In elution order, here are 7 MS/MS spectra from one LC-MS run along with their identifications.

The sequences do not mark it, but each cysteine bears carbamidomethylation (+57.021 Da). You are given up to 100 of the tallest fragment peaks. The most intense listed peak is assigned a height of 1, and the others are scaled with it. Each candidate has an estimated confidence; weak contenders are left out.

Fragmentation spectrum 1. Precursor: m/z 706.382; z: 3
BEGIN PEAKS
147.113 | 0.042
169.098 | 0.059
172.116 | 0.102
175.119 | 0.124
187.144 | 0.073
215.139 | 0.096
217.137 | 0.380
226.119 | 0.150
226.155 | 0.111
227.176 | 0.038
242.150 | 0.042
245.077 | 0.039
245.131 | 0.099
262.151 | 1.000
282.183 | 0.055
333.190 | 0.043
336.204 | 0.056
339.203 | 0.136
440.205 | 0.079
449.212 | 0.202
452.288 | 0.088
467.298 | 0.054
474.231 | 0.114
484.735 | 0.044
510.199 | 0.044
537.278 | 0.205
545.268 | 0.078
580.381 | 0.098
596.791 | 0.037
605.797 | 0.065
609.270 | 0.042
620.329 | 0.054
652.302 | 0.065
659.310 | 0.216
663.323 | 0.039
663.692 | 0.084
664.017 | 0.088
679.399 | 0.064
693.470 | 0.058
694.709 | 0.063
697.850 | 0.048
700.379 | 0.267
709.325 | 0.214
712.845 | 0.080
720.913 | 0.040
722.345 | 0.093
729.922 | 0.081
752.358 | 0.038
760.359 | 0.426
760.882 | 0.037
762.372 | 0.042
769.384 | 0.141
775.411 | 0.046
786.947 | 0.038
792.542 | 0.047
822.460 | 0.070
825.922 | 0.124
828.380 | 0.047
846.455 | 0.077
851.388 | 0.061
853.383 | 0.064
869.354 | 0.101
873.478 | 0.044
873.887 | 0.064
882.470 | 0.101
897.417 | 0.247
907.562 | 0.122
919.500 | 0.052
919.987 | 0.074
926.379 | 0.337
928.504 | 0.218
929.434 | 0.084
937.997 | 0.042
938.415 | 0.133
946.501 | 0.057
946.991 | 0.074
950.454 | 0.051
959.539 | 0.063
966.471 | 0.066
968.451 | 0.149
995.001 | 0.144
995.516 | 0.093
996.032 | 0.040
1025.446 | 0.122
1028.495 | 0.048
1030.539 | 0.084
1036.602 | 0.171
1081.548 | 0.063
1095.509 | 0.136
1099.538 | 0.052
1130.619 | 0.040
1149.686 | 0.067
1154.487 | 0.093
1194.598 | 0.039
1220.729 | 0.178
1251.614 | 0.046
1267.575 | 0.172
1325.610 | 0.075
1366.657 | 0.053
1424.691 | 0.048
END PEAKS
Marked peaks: 175.119 (y1 +R); 262.151 (y2 +S); 474.231 (y4 +PD); 545.268 (y5 +A); 659.310 (y6 +N); 760.359 (y7 +T); 897.417 (y8 +H); 449.212 (y8^2+); 968.451 (y9 +A); 484.735 (y9^2+); 1081.548 (y10 +L); 605.797 (y11^2+ +E); 1325.610 (y12 +D); 1424.691 (y13 +V); 712.845 (y13^2+); 769.384 (y14^2+ +I); 825.922 (y15^2+ +I); 882.470 (y16^2+ +L); 946.501 (y17^2+ +Q); 226.155 (b2 +KP); 467.298 (b4 +QL); 580.381 (b5 +I); 693.470 (b6 +I); 792.542 (b7 +V); 907.562 (b8 +D); 1036.602 (b9 +E); 1149.686 (b10 +L); 1220.729 (b11 +A); 679.399 (b12^2+ +H); 729.922 (b13^2+ +T); 786.947 (b14^2+ +N); 822.460 (b15^2+ +A); 928.504 (b17^2+ +PD); 440.205 (y8-H2O^2+); 950.454 (y9-H2O); 596.791 (y11-H2O^2+); 760.882 (y14-NH3^2+); 873.478 (y16-H2O^2+); 937.997 (y17-NH3^2+); 336.204 (b3-H2O); 169.098 (b3-NH3^2+); 282.183 (b5-NH3^2+); 720.913 (b13-H2O^2+); 919.500 (b17-H2O^2+); 919.987 (b17-NH3^2+); 700.379 (p-H2O^3+); 226.119 (internal PQ); 227.176 (internal LI); 242.150 (internal QL); 245.077 (internal DE); 339.203 (internal PQL); 452.288 (internal PQLI)
Possible peptides:
1. KPQLIIVDELAHTNAPDSR (98%)
PTMs: none | Chemical formula: C92H153N27O30 | Backbone bonds with an ion: 16 of 18 | Residues the ladder does not order: K1-P2, P16-D17

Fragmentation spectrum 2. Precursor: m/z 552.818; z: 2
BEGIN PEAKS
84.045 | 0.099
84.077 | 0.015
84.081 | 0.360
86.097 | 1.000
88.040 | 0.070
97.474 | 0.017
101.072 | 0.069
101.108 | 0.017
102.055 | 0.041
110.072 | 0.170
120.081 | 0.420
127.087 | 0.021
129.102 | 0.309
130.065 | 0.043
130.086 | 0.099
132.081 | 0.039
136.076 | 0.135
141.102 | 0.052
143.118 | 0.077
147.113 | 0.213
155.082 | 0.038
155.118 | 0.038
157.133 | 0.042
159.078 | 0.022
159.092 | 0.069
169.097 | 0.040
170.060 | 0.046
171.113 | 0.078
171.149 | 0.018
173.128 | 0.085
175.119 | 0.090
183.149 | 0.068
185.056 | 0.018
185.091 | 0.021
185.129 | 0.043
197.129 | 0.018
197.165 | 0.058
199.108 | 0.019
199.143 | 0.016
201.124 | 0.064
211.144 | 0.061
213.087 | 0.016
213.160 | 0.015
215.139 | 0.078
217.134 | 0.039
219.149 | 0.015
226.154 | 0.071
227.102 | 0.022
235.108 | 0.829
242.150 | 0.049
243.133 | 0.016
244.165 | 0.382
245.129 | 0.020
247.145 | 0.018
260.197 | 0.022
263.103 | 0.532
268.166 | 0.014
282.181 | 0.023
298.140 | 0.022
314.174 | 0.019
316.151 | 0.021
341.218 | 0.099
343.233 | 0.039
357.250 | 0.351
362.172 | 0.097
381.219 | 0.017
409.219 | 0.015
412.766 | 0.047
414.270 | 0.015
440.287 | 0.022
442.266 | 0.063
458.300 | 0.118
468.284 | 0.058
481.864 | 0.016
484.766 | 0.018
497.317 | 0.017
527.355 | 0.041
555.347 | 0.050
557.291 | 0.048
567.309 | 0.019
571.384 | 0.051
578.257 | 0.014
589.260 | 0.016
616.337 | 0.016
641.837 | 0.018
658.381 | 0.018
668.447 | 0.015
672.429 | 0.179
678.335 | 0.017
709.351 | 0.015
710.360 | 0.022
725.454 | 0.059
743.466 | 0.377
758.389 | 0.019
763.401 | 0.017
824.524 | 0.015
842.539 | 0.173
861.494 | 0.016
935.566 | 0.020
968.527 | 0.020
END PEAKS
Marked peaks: 147.113 (y1 +K); 260.197 (y2 +L); 357.250 (y3 +P); 458.300 (y4 +T); 571.384 (y5 +L); 672.429 (y6 +T); 743.466 (y7 +A); 842.539 (y8 +V); 263.103 (b2 +DF); 362.172 (b3 +V); 129.102 (y1-H2O); 130.086 (y1-NH3); 440.287 (y4-H2O); 725.454 (y7-H2O); 824.524 (y8-H2O); 412.766 (y8-H2O^2+); 88.040 (a1); 235.108 (a2); 143.118 (internal VA-CO); 171.113 (internal VA); 183.149 (internal PL-CO); 197.129 (internal TL-H2O); 199.108 (internal TP); 211.144 (internal PL); 215.139 (internal TL); 219.149 (internal FV-CO); 247.145 (internal FV); 84.081 (imm. K-NH3); 86.097 (imm. L/I); 101.108 (imm. K); 120.081 (imm. F)
Possible peptides:
1. DFVATLTPLK (99%)
PTMs: none | Chemical formula: C52H85N11O15 | Backbone bonds with an ion: 8 of 9 | Residues the ladder does not order: D1-F2
Probably co-isolated: KIEALPEVDHVDSIDSLVPK, charge 4, m/z 551.80; its peaks: 244.165 (y2); 343.233 (y3); 442.266 (b4); 555.347 (b5); 658.381 (y6)

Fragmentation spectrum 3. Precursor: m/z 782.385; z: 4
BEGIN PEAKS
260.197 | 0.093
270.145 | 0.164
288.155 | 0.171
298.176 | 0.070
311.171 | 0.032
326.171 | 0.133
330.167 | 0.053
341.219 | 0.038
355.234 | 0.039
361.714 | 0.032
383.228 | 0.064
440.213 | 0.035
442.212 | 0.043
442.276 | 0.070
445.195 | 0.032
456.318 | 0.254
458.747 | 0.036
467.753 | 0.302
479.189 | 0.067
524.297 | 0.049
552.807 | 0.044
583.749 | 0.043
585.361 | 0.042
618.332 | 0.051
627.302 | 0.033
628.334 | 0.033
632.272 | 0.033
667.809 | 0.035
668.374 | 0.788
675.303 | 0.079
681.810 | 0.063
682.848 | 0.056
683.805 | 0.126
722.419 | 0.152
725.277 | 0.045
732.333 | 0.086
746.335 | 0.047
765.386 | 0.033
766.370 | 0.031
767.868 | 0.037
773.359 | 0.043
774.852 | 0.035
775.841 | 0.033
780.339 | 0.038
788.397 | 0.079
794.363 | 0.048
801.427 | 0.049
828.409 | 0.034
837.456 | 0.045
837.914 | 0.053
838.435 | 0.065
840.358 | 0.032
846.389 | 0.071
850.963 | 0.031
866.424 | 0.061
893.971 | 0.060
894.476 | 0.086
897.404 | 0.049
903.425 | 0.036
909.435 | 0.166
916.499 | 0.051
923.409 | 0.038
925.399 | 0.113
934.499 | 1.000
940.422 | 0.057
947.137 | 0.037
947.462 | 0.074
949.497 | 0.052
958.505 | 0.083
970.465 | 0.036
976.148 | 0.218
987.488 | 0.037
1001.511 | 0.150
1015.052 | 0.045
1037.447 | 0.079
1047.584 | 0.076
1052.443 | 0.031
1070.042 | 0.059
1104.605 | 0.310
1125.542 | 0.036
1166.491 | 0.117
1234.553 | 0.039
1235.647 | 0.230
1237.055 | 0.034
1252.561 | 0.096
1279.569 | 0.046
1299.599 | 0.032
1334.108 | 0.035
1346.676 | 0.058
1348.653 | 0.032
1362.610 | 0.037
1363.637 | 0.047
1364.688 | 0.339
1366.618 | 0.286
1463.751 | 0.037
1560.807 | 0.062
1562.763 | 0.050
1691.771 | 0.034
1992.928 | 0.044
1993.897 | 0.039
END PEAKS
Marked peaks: 260.197 (y2 +LK); 456.318 (y4 +PV); 585.361 (y5 +E); 722.419 (y6 +H); 361.714 (y6^2+); 934.499 (y8 +PD); 467.753 (y8^2+); 1047.584 (y9 +L); 524.297 (y9^2+); 1104.605 (y10 +G); 552.807 (y10^2+); 1235.647 (y11 +M); 618.332 (y11^2+); 1364.688 (y12 +E); 682.848 (y12^2+); 1463.751 (y13 +V); 1560.807 (y14 +P); 1001.511 (y18^2+); 1070.042 (y19^2+ +H); 866.424 (y23^3+); 1363.637 (y24^2+ +E); 909.435 (y24^3+); 947.137 (y25^3+ +L); 976.148 (y26^3+ +S); 288.155 (b3 +SIS); 458.747 (y8-H2O^2+); 1346.676 (y12-H2O); 270.145 (b3-H2O); 383.228 (b4-H2O); 627.302 (b6-H2O); 774.852 (b14-H2O^2+); 311.171 (internal VNP); 326.171 (internal PVE); 330.167 (internal SLE); 440.213 (internal NPVE); 442.212 (internal PMVN); 445.195 (internal SLED); 479.189 (internal PDHE)
Possible peptides:
1. SISLEDQSQHPMVNPVEMGLPDHEPVLK (99%)
PTMs: none | Chemical formula: C135H216N36O45S2 | Backbone bonds with an ion: 17 of 27 | Residues the ladder does not order: S1-I2, D6-Q9, P11-N14, P21-D22, P25-V26, L27-K28

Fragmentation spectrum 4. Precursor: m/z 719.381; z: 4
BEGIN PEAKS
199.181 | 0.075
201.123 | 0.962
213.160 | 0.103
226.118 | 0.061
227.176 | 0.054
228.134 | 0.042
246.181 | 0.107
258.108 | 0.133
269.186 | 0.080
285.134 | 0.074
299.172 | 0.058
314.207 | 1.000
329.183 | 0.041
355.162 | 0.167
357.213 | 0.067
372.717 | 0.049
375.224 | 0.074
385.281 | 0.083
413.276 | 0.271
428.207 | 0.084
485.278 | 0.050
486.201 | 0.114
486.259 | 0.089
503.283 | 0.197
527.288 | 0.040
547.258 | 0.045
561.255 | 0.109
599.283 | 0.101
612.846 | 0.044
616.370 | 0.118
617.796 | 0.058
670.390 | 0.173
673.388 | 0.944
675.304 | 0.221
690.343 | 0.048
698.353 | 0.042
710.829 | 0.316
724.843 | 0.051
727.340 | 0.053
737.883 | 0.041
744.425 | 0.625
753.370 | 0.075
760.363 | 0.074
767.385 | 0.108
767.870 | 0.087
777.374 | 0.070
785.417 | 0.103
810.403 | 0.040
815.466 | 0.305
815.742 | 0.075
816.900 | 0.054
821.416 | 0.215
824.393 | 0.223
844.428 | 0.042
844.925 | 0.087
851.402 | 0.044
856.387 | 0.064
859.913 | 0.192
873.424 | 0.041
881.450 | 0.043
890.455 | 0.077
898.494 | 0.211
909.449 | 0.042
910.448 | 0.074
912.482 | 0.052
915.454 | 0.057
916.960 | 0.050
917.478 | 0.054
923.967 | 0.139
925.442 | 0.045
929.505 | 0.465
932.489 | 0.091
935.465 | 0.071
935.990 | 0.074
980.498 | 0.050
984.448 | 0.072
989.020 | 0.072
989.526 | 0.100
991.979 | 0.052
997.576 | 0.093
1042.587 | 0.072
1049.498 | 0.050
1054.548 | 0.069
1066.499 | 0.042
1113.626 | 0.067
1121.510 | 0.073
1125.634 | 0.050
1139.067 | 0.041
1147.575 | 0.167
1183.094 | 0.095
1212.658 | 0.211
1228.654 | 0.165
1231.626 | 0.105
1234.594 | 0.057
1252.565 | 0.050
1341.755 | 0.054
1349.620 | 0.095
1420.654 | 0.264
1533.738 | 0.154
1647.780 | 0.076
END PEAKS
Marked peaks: 246.181 (y2 +VK); 375.224 (y3 +E); 503.283 (y4 +Q); 616.370 (y5 +I); 673.388 (y6 +G); 744.425 (y7 +A); 372.717 (y7^2+); 815.466 (y8 +A); 929.505 (y9 +N); 1042.587 (y10 +I); 1113.626 (y11 +A); 1228.654 (y12 +D); 932.489 (y17^2+); 989.020 (y18^2+ +I); 1054.548 (y19^2+ +M); 1147.575 (y21^2+ +GE); 1183.094 (y22^2+ +A); 1231.626 (y23^2+ +P); 821.416 (y23^3+); 201.123 (b2 +TV); 314.207 (b3 +I); 413.276 (b4 +V); 767.385 (b14^2+); 881.450 (b16^2+ +ID); 916.960 (b17^2+ +A); 357.213 (y3-H2O); 486.259 (y4-NH3); 912.482 (y9-NH3); 923.967 (y17-NH3^2+); 1139.067 (y21-NH3^2+); 385.281 (a4); 213.160 (internal VI); 226.118 (internal PAG); 228.134 (internal IN); 258.108 (internal QE); 299.172 (internal AIN); 355.162 (internal PAGE); 486.201 (internal PAGEM); 599.283 (internal PAGEMI); 989.526 (y18^2+ M+1)
Possible peptides:
1. TVIVPAGEMIQEQHIDAINAAGIQEVK (99%)
PTMs: none | Chemical formula: C125H208N34O41S | Backbone bonds with an ion: 20 of 26 | Residues the ladder does not order: T1-V2, G7-E8, Q11-H14, V26-K27

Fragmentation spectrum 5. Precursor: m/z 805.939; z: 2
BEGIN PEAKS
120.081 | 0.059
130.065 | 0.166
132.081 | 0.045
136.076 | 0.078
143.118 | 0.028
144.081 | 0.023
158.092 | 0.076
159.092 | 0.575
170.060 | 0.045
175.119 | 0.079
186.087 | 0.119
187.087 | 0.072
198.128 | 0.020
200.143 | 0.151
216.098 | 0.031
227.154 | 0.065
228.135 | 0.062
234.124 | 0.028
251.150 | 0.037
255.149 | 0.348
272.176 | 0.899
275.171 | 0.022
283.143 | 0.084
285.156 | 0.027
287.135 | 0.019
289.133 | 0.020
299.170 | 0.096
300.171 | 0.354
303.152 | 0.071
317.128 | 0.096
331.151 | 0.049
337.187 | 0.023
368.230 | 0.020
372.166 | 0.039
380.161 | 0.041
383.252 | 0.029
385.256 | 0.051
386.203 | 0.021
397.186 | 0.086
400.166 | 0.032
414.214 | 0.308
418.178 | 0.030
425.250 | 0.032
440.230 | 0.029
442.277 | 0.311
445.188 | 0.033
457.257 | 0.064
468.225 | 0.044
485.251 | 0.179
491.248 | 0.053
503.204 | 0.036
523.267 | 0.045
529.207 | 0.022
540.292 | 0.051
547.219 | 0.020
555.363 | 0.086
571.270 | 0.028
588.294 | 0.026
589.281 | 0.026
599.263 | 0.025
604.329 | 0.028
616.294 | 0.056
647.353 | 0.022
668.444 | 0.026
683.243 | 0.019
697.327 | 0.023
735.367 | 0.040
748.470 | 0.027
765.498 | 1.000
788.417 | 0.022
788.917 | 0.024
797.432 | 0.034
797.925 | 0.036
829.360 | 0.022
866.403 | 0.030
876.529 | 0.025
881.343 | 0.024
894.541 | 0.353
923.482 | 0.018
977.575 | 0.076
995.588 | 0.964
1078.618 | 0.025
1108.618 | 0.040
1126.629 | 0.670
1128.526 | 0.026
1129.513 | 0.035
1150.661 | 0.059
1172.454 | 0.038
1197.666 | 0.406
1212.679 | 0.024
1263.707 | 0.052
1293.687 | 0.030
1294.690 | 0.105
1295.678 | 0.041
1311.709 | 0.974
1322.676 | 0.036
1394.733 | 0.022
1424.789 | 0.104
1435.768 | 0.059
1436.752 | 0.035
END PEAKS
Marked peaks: 175.119 (y1 +R); 385.256 (y3 +PI); 442.277 (y4 +G); 555.363 (y5 +L); 668.444 (y6 +L); 765.498 (y7 +P); 383.252 (y7^2+); 894.541 (y8 +E); 995.588 (y9 +T); 1126.629 (y10 +M); 1197.666 (y11 +A); 1311.709 (y12 +N); 1424.789 (y13 +L); 300.171 (b2 +WL); 414.214 (b3 +N); 485.251 (b4 +A); 616.294 (b5 +M); 1436.752 (b13); 158.092 (y1-NH3); 368.230 (y3-NH3); 425.250 (y4-NH3); 748.470 (y7-NH3); 876.529 (y8-H2O); 977.575 (y9-H2O); 1108.618 (y10-H2O); 1293.687 (y12-H2O); 1294.690 (y12-NH3); 647.353 (y12-H2O^2+); 397.186 (b3-NH3); 468.225 (b4-NH3); 599.263 (b5-NH3); 829.360 (b7-NH3); 272.176 (a2); 457.257 (a4); 588.294 (a5); 797.432 (p-NH3^2+); 186.087 (internal NA); 228.135 (internal LN); 299.170 (internal LNA); 317.128 (internal NAM); 418.178 (internal NAMT); 159.092 (imm. W)
Possible peptides:
1. WLNAMTEPLLGPIR (98%)
PTMs: none | Chemical formula: C74H119N19O19S | Backbone bonds with an ion: 12 of 13 | Residues the ladder does not order: P12-I13
Probably co-isolated: TPHDEWDYAGINFMMLSEQK, charge 3, m/z 804.69; its peaks: 275.171 (y2); 491.248 (y4); 604.329 (y5); 735.367 (y6); 881.343 (b7)

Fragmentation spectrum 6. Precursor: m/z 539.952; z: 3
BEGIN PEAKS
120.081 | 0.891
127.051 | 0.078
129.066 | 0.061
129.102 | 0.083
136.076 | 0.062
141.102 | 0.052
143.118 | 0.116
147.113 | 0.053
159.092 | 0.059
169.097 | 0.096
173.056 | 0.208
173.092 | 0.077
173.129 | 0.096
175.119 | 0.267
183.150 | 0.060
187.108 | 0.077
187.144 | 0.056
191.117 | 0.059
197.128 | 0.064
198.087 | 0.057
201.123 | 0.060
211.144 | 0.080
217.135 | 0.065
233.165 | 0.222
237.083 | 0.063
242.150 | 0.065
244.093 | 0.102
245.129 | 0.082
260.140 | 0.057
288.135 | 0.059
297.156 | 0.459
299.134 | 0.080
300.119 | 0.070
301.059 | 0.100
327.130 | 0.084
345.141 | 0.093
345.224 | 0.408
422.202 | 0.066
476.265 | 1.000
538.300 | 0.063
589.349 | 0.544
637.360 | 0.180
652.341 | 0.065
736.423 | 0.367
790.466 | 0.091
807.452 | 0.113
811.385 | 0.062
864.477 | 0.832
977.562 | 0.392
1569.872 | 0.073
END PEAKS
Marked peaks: 175.119 (y1 +R); 345.224 (y3 +GL); 476.265 (y4 +M); 589.349 (y5 +L); 736.423 (y6 +F); 807.452 (y7 +A); 864.477 (y8 +G); 977.562 (y9 +L); 637.360 (y12^2+ +PAQ); 173.056 (b2 +GD); 244.093 (b3 +A); 345.141 (b4 +T); 327.130 (b4-H2O); 129.066 (internal GA); 141.102 (internal PA-CO); 169.097 (internal PA); 173.092 (internal AT); 242.150 (internal QL); 297.156 (internal PAQ); 538.300 (internal PAQLGA); 120.081 (imm. F)
Possible peptides:
1. GDATPAQLGAFLMGLR (99%)
PTMs: none | Chemical formula: C71H116N20O21S | Backbone bonds with an ion: 11 of 15 | Residues the ladder does not order: G1-D2, P5-Q7, G14-L15

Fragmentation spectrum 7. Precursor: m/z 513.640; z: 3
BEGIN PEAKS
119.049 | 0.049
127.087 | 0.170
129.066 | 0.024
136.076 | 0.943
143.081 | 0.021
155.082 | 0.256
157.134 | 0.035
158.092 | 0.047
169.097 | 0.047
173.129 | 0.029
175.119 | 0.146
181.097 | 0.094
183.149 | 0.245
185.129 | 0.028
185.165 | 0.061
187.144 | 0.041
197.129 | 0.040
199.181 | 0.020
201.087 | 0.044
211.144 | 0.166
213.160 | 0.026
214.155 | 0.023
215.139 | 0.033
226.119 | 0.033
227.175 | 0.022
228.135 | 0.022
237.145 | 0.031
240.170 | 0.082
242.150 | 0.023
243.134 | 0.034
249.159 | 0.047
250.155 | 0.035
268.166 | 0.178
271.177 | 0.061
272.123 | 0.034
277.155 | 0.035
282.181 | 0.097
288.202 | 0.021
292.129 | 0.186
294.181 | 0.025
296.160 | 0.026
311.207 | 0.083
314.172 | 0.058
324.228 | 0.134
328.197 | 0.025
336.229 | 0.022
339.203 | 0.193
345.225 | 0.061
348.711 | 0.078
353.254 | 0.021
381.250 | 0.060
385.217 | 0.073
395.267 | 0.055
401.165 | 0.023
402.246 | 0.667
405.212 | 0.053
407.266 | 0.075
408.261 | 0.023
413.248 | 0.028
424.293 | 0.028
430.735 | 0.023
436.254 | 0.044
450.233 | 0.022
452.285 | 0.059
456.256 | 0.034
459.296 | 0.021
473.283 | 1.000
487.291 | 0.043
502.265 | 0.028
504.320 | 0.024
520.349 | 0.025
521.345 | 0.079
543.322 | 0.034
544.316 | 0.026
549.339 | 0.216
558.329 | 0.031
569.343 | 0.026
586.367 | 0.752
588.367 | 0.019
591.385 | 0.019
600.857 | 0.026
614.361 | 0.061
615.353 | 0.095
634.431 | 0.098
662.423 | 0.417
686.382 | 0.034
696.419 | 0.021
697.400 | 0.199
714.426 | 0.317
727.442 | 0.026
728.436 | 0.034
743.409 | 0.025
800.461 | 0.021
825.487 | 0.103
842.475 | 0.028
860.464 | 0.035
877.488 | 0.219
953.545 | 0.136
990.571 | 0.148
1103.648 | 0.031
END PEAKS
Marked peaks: 175.119 (y1 +R); 288.202 (y2 +L); 345.225 (y3 +G); 402.246 (y4 +G); 473.283 (y5 +A); 237.145 (y5^2+); 586.367 (y6 +L); 714.426 (y7 +Q); 877.488 (y8 +Y); 990.571 (y9 +L); 1103.648 (y10 +I); 600.857 (y11^2+ +P); 155.082 (b2 +GP); 268.166 (b3 +I); 339.203 (b4 +A); 436.254 (b5 +P); 549.339 (b6 +I); 662.423 (b7 +L); 825.487 (b8 +Y); 953.545 (b9 +Q); 158.092 (y1-NH3); 271.177 (y2-NH3); 328.197 (y3-NH3); 385.217 (y4-NH3); 456.256 (y5-NH3); 569.343 (y6-NH3); 697.400 (y7-NH3); 860.464 (y8-NH3); 430.735 (y8-NH3^2+); 250.155 (b3-H2O); 127.087 (a2); 240.170 (a3); 311.207 (a4); 408.261 (a5); 521.345 (a6); 634.431 (a7); 129.066 (internal AG); 157.134 (internal IA-CO); 169.097 (internal AP); 183.149 (internal PI-CO); 185.129 (internal IA); 199.181 (internal IL-CO); 211.144 (internal PI); 214.155 (internal QL-CO); 227.175 (internal IL); 228.135 (internal GGL); 242.150 (internal QL); 249.159 (internal LY-CO); 277.155 (internal LY); 282.181 (internal PIA); 292.129 (internal YQ); 324.228 (internal PIL); 395.267 (internal IAPI); 405.212 (internal LYQ); 487.291 (internal PILY); 615.353 (internal PILYQ); 728.436 (internal PILYQL); 136.076 (imm. Y)
Possible peptides:
1. GPIAPILYQLAGGLR (99%)
PTMs: none | Chemical formula: C72H119N19O18 | Backbone bonds with an ion: 13 of 14 | Residues the ladder does not order: G1-P2

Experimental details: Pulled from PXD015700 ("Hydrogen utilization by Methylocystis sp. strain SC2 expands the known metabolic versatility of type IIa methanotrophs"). The sample under study is from Methylocystis hydrogenophila. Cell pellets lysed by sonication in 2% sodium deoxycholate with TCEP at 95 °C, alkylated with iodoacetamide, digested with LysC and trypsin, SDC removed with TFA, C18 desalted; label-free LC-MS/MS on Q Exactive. Recorded for this sample: strain: SC2; material: cells. Proteins were subjected to digestion with trypsin. The data come from Q Exactive.